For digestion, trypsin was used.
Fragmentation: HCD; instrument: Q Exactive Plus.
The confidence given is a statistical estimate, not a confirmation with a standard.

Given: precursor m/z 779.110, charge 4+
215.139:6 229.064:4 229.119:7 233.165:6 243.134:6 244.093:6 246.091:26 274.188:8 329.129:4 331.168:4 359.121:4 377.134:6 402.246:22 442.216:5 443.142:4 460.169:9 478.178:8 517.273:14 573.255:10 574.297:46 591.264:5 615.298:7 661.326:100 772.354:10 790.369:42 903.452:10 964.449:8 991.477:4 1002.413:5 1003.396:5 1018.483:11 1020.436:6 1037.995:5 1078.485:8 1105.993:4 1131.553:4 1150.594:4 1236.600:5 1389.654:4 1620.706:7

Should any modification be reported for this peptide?
No, none to report.

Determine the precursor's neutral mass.
3112.411 Da; that is (m/z − 1.00728) times 4.

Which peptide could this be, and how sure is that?
MNMTINEDALNWYKEELDLESGDQVR (confident)

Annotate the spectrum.
m/z 274.188: y2
m/z 402.246: y3
m/z 517.273: y4
m/z 574.297: y5
m/z 661.326: y6
m/z 331.168: y6++
m/z 790.369: y7
m/z 903.452: y8
m/z 1018.483: y9
m/z 1131.553: y10
m/z 1389.654: y12
m/z 246.091: b2
m/z 377.134: b3
m/z 478.178: b4
m/z 591.264: b5
m/z 1105.993: b18++
m/z 772.354: y7-H2O
m/z 229.064: b2-NH3
m/z 359.121: b3-H2O
m/z 460.169: b4-H2O
m/z 573.255: b5-H2O
m/z 1002.413: b9-H2O
m/z 1003.396: b9-NH3
m/z 215.139: internal TI
m/z 229.119: internal LD
m/z 243.134: internal EL
m/z 244.093: internal NE

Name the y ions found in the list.
y2, y3, y4, y5, y6, y7, y8, y9, y10 and y12.

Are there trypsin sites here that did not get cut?
1, located after K14.

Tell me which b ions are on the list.
b2, b3, b4, b5 and b18.

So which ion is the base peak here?
m/z 661.326 is labelled y6, which refers to the last 6 residues (SGDQVR), charge 1+.